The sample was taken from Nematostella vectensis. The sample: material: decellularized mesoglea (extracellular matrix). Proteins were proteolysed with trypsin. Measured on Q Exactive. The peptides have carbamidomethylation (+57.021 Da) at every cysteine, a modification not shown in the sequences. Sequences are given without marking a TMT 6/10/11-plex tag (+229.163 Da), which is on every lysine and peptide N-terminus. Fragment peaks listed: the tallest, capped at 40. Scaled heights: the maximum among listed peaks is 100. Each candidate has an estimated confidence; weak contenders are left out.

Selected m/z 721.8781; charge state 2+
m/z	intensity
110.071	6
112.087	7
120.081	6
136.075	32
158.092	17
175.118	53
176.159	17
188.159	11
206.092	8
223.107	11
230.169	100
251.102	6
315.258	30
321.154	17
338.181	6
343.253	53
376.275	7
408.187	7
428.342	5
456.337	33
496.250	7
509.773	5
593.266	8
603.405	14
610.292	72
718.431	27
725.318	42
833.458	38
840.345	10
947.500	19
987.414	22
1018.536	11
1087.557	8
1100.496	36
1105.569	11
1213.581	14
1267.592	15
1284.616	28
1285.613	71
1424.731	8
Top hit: LLFDDNASYR [almost certain, 99%]
Molecular formula: C62[13C]4H100N15[15N]O20; Precursor mass error: +0.8 ppm; Explained intensity: 79%; Protein match: Succinate--CoA ligase [ADP-forming] subunit beta, mitochondrial (NEMVEDRAFT_v1g208385, A7S8F2); Location: 248-257; Taxon: Nematostella vectensis; Stretches of unproven order: none
What each peak is: [(175.12, "y(1)+"), (338.18, "y(2)+"), (496.25, "y(4)+"), (610.29, "y(5)+"), (725.32, "y(6)+"), (840.35, "y(7)+"), (987.41, "y(8)+"), (1100.50, "y(9)+"), (343.25, "b(1)+"), (456.34, "b(2)+"), (603.41, "b(3)+"), (718.43, "b(4)+"), (833.46, "b(5)+"), (947.50, "b(6)+"), (1018.54, "b(7)+"), (1105.57, "b(8)+"), (158.09, "y(1)-NH3+"), (321.15, "y(2)-NH3+"), (408.19, "y(3)-NH3+"), (593.27, "y(5)-NH3+"), (1087.56, "b(8)-H2O+"), (315.26, "a(1)+"), (428.34, "a(2)+"), (223.11, "int. SY-CO"), (251.10, "int. SY"), (112.09, "Imm-R-NH3"), (120.08, "Imm-F"), (136.08, "Imm-Y"), (230.17, "whole tag")]